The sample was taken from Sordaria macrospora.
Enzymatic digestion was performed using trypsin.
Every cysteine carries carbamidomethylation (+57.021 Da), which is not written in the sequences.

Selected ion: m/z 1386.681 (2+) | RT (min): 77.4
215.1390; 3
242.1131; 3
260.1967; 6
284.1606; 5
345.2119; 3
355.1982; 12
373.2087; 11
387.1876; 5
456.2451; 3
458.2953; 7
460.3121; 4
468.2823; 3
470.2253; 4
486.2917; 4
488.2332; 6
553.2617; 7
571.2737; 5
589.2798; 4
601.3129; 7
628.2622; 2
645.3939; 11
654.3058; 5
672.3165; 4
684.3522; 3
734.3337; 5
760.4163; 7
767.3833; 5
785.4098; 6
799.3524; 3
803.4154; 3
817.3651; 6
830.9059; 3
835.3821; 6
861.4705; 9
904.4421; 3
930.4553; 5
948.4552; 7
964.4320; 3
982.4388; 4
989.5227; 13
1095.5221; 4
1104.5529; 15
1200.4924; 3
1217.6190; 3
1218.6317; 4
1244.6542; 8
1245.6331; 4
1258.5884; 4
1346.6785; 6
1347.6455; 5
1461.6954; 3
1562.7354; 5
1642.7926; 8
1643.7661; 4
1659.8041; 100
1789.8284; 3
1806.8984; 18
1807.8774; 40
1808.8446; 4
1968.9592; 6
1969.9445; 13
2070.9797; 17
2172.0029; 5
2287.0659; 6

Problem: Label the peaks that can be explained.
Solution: b(2) = 215.1390; y(2) = 260.1967; b(3)-H2O = 284.1606; a(4) = 345.2119; b(4)-H2O = 355.1982; b(4) = 373.2087; internal SAID = 387.1876; a(5) = 458.2953; y(4) = 460.3121; b(5)-H2O = 468.2823; b(5) = 486.2917; b(6) = 601.3129; y(6) = 645.3939; b(7)-H2O = 684.3522; y(7) = 760.4163; b(8)-H2O = 785.4098; b(8) = 803.4154; y(8) = 861.4705; b(9)-H2O = 948.4552; y(9) = 989.5227; b(10)-H2O = 1095.5221; y(10) = 1104.5529; y(11) = 1217.6190; y(11) isotope = 1218.6317; y(12) = 1346.6785; y(13) = 1461.6954; y(14) = 1562.7354; y(15)-NH3 = 1642.7926; y(15) = 1659.8041; y(16)-NH3 = 1789.8284; y(16) = 1806.8984; y(17) = 1969.9445; y(18) = 2070.9797; y(19) = 2172.0029; y(20) = 2287.0659

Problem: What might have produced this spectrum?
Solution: LTSAIDTTYFPTDEIDQTDNATVLK [99%]

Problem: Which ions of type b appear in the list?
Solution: b2, b4, b5, b6 and b8.